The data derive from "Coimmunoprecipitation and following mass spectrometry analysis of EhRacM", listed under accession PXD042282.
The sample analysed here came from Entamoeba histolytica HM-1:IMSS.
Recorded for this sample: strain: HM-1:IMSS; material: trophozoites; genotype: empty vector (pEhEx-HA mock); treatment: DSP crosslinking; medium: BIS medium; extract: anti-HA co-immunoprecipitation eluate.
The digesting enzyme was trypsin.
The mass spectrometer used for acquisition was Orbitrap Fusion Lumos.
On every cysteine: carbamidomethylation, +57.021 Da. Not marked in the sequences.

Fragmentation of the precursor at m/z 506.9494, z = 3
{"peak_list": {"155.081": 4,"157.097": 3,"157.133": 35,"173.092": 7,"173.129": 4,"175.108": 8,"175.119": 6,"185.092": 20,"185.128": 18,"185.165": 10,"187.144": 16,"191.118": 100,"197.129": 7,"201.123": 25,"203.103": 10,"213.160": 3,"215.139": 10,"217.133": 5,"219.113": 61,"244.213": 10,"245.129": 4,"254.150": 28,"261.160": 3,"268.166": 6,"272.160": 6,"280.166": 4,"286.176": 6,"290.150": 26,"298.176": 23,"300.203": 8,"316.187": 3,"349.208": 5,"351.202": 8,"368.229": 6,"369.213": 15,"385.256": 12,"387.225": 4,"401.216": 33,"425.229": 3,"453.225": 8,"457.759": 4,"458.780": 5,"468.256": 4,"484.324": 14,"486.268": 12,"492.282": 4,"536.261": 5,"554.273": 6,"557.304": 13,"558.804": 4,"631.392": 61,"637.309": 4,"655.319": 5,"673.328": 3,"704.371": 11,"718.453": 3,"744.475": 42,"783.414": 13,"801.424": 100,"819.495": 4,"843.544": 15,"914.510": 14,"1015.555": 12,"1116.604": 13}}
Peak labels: 349.208 (y3 +TTK); 175.108 (y3++); 486.268 (y4 +H); 557.304 (y5 +A); 704.371 (y6 +F); 801.424 (y7 +P); 401.216 (y7++); 914.510 (y8 +L); 457.759 (y8++); 1015.555 (y9 +T); 1116.604 (y10 +T); 558.804 (y10++); 219.113 (b2 +AF); 290.150 (b3 +A); 468.256 (y4-H2O); 783.414 (y7-H2O); 191.118 (a2); 157.133 (int. AI-CO); 185.092 (int. TT-H2O); 185.128 (int. AI); 187.144 (int. IT-CO); 197.129 (int. IT-H2O); 203.103 (int. TT); 215.139 (int. IT); 217.133 (int. PF-CO); 245.129 (int. PF); 268.166 (int. AIT-H2O); 286.176 (int. AIT); 298.176 (int. ITT-H2O); 316.187 (int. ITT); 387.225 (int. AITT); 453.225 (int. PFAH); 554.273 (int. PFAHT); 655.319 (int. PFAHTT)
Candidate peptides: {"AFAITTLPFAHTTK": "99%"}
Chemical formula: C72H111N17O19
Monoisotopic mass: 1517.8242 Da
Precursor mass error: +1.4 ppm
Organism: Entamoeba histolytica
Precursor neutral mass: 1517.826 Da